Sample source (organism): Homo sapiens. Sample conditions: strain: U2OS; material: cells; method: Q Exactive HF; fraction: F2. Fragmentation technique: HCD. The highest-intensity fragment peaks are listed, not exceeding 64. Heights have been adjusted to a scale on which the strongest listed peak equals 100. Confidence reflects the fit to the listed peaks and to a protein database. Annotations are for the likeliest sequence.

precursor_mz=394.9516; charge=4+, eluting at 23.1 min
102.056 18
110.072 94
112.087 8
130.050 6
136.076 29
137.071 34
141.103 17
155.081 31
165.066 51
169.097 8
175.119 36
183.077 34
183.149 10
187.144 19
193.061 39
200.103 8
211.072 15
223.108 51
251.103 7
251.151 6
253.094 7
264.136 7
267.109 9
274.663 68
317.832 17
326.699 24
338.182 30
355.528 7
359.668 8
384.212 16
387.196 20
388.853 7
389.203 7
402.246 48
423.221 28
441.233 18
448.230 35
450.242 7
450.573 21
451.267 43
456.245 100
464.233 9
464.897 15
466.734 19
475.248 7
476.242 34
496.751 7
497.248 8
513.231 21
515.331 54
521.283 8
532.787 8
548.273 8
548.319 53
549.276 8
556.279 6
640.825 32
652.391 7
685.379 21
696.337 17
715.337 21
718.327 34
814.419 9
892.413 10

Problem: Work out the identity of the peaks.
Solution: 102.06 imm E; 110.07 imm H; 112.09 imm R-17; 136.08 imm Y; 141.10 a2; 169.10 b2; 175.12 y1; 274.66 y4(2+); 317.83 y7(3+); 338.18 y2; 355.53 y8(3+); 451.27 y3; 476.24 y7(2+); 513.23 b5; 532.79 y8(2+); 548.32 y4; 640.83 y10(2+); 685.38 y5; 696.34 y11-17(2+); 814.42 y6; 892.41 b8

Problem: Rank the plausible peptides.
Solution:
1. PAQTDLHEHPLYR, 99%

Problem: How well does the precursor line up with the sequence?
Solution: Theoretical m/z = 394.9521, thus error = -1.3 ppm.

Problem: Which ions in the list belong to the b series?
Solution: b2, b5 and b8.